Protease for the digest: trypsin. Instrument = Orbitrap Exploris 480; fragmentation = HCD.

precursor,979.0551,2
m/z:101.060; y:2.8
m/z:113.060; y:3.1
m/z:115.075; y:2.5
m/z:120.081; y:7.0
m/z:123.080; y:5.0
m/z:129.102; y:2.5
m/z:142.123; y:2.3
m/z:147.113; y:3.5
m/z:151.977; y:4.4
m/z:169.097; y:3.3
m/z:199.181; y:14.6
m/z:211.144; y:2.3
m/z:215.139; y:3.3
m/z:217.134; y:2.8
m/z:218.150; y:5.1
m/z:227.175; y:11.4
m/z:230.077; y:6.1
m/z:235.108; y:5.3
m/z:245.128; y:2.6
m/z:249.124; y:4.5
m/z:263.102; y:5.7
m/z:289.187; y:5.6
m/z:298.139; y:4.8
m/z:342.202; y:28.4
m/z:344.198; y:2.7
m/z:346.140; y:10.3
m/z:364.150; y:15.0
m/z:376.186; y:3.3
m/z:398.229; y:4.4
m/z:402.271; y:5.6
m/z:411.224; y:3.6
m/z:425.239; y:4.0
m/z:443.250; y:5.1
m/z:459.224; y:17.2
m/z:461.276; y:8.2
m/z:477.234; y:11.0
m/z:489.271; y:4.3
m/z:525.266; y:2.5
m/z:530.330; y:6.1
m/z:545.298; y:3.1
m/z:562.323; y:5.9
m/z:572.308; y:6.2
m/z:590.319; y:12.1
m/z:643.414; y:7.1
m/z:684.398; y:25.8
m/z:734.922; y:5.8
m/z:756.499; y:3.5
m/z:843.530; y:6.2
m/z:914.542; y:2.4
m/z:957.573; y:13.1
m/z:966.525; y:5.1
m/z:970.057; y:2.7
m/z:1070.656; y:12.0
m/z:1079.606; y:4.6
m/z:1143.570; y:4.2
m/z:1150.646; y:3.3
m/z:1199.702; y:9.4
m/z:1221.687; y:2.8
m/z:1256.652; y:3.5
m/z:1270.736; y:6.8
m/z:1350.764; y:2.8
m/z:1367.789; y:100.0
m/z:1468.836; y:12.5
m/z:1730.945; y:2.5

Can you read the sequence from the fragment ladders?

Converting the precursor at m/z 979.0551 (2+) to neutral mass gives 1956.096 Da.

y series, read from the C-terminus, beginning at water plus a proton (19.018):
y1 147.113: +128.095 = K
y2 218.150: +71.037 = A
y3 289.187: +71.037 = A
y4 402.271: +113.084 = L/I
y5 530.330: +128.059 = Q
y6 643.414: +113.084 = L/I
y7 756.499: +113.085 = L/I
y8 843.530: +87.031 = S
y9 957.573: +114.043 = N
y10 1070.656: +113.083 = L/I
y11 1199.702: +129.046 = E
y12 1270.736: +71.034 = A
y13 1367.789: +97.053 = P
y14 1468.836: +101.047 = T
y16 1730.945: +262.109 = possibly D + F
From the last y ion to the whole peptide (MH+): 226.16 = a mass that would fit L/I + L/I

b fragments, read from the N-terminus, starting with one proton (1.007):
b2 227.175: +226.168 = a mass that would fit L/I + L/I
b3 342.202: +115.027 = D
b4 489.271: +147.069 = F
b5 590.319: +101.048 = T

So far the sequence reads <226.168>DFTPAELNSLLQLAAK, with masses in place of the unread parts. L is written for L/I.

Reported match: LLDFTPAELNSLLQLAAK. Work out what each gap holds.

226.168 Da is LL, whose residues add up to 226.168.
Peptide mass: 1956.093 Da (calculated).

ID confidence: 0.99
Labelled peaks: 120.081 imm(F), 129.102 y1-H2O, 147.113 y1, 169.097 internal-PA, 199.181 a2, 218.150 y2, 227.175 b2, 235.108 internal-DF-CO, 249.124 internal-FT, 263.102 internal-DF, 289.187 y3, 298.139 internal-PAE, 342.202 b3, 346.140 internal-DFT-H2O, 364.150 internal-DFT, 376.186 internal-LDF, 402.271 y4, 411.224 internal-PAEL, 461.276 a4, 477.234 internal-LDFT, 489.271 b4, 525.266 internal-PAELN, 530.330 y5, 562.323 a5, 572.308 b5-H2O, 590.319 b5, 643.414 y6, 684.398 y13^2+, 734.922 y14^2+, 756.499 y7, 843.530 y8, 957.573 y9, 970.057 p-H2O^2+, 1070.656 y10, 1199.702 y11, 1270.736 y12, 1350.764 y13-NH3, 1367.789 y13, 1468.836 y14, 1730.945 y16